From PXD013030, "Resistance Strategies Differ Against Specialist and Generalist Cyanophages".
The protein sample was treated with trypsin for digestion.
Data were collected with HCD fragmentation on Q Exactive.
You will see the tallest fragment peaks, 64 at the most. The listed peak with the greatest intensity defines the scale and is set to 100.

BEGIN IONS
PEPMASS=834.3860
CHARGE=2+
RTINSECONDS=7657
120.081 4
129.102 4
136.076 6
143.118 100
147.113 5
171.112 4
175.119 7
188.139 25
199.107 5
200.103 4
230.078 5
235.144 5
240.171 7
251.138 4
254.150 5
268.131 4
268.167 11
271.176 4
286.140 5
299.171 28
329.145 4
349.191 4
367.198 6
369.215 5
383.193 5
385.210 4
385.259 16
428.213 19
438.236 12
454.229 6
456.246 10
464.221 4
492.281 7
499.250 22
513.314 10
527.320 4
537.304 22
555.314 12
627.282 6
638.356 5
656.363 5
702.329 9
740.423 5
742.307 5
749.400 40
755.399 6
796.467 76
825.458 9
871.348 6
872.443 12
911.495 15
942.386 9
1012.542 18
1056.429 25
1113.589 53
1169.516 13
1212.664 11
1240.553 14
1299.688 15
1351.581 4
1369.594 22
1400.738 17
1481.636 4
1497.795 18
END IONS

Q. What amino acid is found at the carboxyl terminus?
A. It is lysine (K).

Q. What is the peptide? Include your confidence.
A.
* (+57.02)-LQEAINAEDYDAMK | fairly confident, 90%

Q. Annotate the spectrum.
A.
ion	m/z
y1-H2O	129.102
immonium Y	136.076
a1	143.118
y1	147.113
b1	171.112
a2	271.176
b2	299.171
internal QEA	329.145
y3	349.191
b3	428.213
y4	464.221
b4	499.250
y5	627.282
y6	742.307
y7	871.348
y8	942.386
y9	1056.429
y10	1169.516
y11	1240.553
y12-H2O	1351.581
y12	1369.594

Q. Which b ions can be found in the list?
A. b1, b2, b3 and b4.

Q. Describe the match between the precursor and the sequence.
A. The theoretical m/z is 834.3827, which gives an error of +4.0 ppm.

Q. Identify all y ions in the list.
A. y1, y3, y4, y5, y6, y7, y8, y9, y10, y11 and y12.

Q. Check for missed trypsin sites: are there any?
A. It has none.